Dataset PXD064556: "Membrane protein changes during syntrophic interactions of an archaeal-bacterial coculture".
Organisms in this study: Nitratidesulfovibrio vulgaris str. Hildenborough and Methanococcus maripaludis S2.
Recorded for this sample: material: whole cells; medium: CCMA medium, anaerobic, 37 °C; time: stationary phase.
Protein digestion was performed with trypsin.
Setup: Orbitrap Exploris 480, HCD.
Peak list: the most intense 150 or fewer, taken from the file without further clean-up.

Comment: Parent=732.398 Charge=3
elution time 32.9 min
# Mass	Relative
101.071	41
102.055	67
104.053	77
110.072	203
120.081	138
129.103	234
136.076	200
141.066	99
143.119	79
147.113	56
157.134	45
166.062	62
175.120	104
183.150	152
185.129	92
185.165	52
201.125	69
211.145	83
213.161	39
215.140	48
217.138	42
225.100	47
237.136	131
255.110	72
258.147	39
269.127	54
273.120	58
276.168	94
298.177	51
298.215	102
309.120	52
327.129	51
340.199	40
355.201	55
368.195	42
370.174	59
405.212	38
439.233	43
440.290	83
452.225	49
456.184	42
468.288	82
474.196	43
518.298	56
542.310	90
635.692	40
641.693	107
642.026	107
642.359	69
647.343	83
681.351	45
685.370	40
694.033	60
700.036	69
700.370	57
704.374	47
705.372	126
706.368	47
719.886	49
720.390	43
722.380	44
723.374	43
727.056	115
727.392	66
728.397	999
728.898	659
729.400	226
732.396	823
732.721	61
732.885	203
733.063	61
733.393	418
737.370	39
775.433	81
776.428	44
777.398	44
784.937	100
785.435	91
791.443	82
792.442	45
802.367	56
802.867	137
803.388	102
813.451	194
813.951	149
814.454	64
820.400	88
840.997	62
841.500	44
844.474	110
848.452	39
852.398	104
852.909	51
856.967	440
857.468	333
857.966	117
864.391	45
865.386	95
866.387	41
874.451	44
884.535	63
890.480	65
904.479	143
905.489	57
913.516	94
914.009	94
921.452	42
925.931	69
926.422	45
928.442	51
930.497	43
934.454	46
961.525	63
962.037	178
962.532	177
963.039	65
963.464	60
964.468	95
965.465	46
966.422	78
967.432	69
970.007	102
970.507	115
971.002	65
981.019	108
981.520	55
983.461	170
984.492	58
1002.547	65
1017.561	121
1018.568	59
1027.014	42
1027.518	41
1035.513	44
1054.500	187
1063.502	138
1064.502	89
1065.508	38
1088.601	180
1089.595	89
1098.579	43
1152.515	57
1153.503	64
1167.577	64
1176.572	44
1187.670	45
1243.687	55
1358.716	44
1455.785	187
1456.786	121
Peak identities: 175.120 is y1 +R, 276.168 is y2 +T, 405.212 is y3 +E, 518.298 is y4 +I, 647.343 is y5 +E, 775.433 is y6 +K, 904.479 is y7 +E, 1017.561 is y8 +I, 1088.601 is y9 +A, 1187.670 is y10 +V, 1455.785 is y13 +PGN, 728.397 is y13^2+, 784.937 is y14^2+ +L, 813.451 is y15^2+ +G, 856.967 is y16^2+ +S, 913.516 is y17^2+ +L, 962.037 is y18^2+ +P, 641.693 is y18^3+, 273.120 is b3 +GTN, 370.174 is b4 +P, 719.886 is y13-17^2+, 848.452 is y16-17^2+, 141.066 is b2-18, 255.110 is b3-18, 722.380 is b8-18, 723.374 is b8-17, 732.396 is precursor^3+, 258.147 is int. LSG, 269.127 is int. PGN, 298.177 is int. PLS, 355.201 is int. PLSG, 368.195 is int. PGNV, 439.233 is int. PGNVA, 102.055 is imm(E), 642.026 is y18^3+ isotope, 642.359 is y18^3+ 2nd isotope, 720.390 is y13-17^2+ isotope, 728.898 is y13^2+ isotope, 729.400 is y13^2+ 2nd isotope, 785.435 is y14^2+ isotope, 813.951 is y15^2+ isotope, 814.454 is y15^2+ 2nd isotope, 857.468 is y16^2+ isotope, 857.966 is y16^2+ 2nd isotope, 905.489 is y7 isotope, 962.532 is y18^2+ isotope, 963.039 is y18^2+ 2nd isotope, 1018.568 is y8 isotope, 1089.595 is y9 isotope, 1456.786 is y13 isotope
Best hit: GTNPLSGLPGNVAIEKEIETR
How sure: confident
Mods: none
Elemental formula: C94H159N27O33
Theoretical neutral mass: 2194.1594 Da
Share of listed intensity explained: 48%
Protein match: EAL domain/GGDEF domain protein (DVU_1959, Q72AN3)